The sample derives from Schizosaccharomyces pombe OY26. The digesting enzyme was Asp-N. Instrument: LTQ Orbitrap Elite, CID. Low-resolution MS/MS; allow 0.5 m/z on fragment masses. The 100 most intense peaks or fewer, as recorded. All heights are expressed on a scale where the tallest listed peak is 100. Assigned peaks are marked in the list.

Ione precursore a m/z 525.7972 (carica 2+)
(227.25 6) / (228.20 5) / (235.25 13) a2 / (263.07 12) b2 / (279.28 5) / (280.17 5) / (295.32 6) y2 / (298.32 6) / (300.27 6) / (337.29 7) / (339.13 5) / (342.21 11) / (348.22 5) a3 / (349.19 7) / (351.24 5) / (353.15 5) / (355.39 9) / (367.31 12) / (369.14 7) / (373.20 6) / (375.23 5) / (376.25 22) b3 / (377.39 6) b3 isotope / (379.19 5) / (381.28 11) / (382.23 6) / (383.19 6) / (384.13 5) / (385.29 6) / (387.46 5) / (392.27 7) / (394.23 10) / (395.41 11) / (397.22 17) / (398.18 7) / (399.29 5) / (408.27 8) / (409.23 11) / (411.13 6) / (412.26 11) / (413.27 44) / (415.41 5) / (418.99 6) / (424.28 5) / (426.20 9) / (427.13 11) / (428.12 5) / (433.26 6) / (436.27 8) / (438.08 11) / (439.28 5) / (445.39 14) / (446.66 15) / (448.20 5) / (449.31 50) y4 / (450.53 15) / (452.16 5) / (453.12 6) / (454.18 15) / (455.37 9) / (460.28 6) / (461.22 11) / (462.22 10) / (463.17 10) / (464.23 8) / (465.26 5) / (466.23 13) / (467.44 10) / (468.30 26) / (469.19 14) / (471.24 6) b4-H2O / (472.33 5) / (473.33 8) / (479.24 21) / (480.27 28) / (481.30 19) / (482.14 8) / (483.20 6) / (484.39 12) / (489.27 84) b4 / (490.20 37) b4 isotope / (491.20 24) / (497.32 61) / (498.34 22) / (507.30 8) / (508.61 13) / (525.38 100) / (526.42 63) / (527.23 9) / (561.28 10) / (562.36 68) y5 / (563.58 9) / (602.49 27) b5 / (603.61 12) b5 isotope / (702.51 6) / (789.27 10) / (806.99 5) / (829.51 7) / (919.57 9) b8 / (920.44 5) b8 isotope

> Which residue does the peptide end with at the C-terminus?
Leucine or isoleucine, written L/I.

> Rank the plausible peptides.
  DFLILPGYI | 99%

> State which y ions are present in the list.
y2, y4 and y5.

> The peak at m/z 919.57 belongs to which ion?
m/z 919.57 is b8: the first 8 residues (DFLILPGY), charge 1+.

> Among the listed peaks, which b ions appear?
b2, b3, b4, b5 and b8.